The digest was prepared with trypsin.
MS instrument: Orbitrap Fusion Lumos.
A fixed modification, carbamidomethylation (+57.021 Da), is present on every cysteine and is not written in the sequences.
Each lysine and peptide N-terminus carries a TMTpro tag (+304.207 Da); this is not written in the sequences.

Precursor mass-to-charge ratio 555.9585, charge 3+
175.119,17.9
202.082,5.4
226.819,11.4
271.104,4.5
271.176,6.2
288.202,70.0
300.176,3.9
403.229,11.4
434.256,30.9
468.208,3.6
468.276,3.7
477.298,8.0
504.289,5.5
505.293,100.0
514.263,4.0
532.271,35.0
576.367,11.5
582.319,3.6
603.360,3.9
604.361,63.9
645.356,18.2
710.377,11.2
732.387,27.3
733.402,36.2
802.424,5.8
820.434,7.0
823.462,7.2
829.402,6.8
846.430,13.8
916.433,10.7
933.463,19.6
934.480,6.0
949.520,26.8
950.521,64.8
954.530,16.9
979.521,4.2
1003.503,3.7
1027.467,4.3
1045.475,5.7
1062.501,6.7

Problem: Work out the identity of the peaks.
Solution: b2 (505.293); y2 (288.202); b3 (604.361); b4 (733.402); y4 (532.271); b1 (434.256); y6 (732.387); y8 (933.463); y5 (645.356); y1 (175.119); y7 (846.430); a3 (576.367); y3 (403.229); y8-17 (916.433); a2 (477.298); b5 (820.434); y7-17 (829.402); y9 (1062.501); y2-17 (271.176); b6 (934.480); b5-18 (802.424); y9-17 (1045.475); int(SN) (202.082); y4-18 (514.263); b7-18 (1003.503)

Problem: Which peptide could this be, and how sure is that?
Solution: EAVESNSIEDLR (confidence 99%)

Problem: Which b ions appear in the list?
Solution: b1, b2, b3, b4, b5 and b6.

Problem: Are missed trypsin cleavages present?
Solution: Missed cleavages: none.

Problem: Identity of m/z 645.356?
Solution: m/z 645.356 corresponds to y5, i.e. the last 5 residues (IEDLR), charge 1+.